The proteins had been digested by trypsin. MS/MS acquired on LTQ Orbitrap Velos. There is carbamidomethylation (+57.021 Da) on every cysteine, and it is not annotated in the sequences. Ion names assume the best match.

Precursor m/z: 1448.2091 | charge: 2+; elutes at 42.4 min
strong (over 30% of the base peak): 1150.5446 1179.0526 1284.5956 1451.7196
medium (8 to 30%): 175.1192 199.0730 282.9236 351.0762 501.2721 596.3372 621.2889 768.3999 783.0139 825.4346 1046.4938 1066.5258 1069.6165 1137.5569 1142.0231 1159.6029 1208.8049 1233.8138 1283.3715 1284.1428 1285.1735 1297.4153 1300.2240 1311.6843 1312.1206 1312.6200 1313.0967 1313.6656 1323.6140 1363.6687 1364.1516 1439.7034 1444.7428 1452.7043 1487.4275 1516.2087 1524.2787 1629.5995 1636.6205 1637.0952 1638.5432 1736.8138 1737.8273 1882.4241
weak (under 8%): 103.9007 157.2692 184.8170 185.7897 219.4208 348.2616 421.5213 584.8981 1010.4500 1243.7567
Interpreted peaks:
| m/z | ion |
|---|---|
| 175.1192 | y1 +R |
| 501.2721 | y5 |
| 768.3999 | y8 +PP[Oxidation]G |
| 825.4346 | y9 +G |
| 1066.5258 | y12 +GPS |
| 1137.5569 | y13 +A |
| 1323.6140 | y15 +GE |
| 1451.7196 | y16 +K |
| 1736.8138 | y19 +P[Oxidation]GD |
| 1150.5446 | y26²⁺ |
| 1179.0526 | y27²⁺ +G |
| 1284.1428 | y29²⁺ +PI |
| 1312.6200 | y30²⁺ +G |
| 596.3372 | b7 |
| 1159.6029 | b14 |
| 1142.0231 | y26-NH3²⁺ |
| 1311.6843 | b16-H2O |
| 1439.7034 | p-NH3²⁺ |
| 1737.8273 | y19+i |
First choice: GLTGPIGPP[Oxidation]GPAGAP[Oxidation]GDKGEAGPSGPP[Oxidation]GPTGAR (confidence 0.30); else anything else (confidence 0.70)
Observed mass: 2894.404 Da